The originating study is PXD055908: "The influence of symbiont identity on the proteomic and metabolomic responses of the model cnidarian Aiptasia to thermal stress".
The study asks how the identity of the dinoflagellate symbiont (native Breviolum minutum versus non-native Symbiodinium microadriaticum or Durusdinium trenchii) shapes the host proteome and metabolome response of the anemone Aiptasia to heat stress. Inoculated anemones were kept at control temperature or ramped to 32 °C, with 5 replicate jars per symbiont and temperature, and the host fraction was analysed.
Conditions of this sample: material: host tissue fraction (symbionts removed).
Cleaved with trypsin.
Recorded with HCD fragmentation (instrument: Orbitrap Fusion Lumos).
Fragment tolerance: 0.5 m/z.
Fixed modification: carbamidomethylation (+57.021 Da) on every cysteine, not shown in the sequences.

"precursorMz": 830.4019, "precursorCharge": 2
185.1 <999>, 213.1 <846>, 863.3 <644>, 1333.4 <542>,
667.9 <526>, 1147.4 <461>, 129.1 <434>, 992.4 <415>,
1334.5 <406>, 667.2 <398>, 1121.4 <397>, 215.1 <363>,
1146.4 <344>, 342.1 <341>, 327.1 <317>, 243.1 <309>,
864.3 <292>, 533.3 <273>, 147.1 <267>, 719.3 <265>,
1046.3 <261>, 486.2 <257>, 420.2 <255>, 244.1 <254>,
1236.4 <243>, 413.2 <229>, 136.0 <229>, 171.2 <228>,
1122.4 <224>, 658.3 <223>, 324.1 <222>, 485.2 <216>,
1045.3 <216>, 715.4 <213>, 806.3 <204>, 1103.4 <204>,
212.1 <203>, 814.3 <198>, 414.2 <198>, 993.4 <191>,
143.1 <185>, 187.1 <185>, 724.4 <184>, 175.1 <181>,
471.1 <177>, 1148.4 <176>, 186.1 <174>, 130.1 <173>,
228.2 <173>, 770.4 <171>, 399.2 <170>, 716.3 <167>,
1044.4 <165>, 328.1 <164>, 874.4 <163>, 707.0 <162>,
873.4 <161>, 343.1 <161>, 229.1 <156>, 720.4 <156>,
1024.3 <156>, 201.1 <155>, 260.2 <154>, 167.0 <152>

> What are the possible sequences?
- VINPDEEGSGELCIK [0.99]

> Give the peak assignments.
147.1: y1
185.1: a2
213.1: b2
243.1: y2-NH3
260.2: y2
327.1: b3
420.2: y3
533.3: y4
667.2: y12²⁺
719.3: y6
720.4: y6 13C
724.4: y13²⁺
806.3: y7
863.3: y8
864.3: y8 13C
992.4: y9
993.4: y9 13C
1103.4: y10-H2O
1121.4: y10
1122.4: y10 13C
1236.4: y11
1333.4: y12
1334.5: y12 13C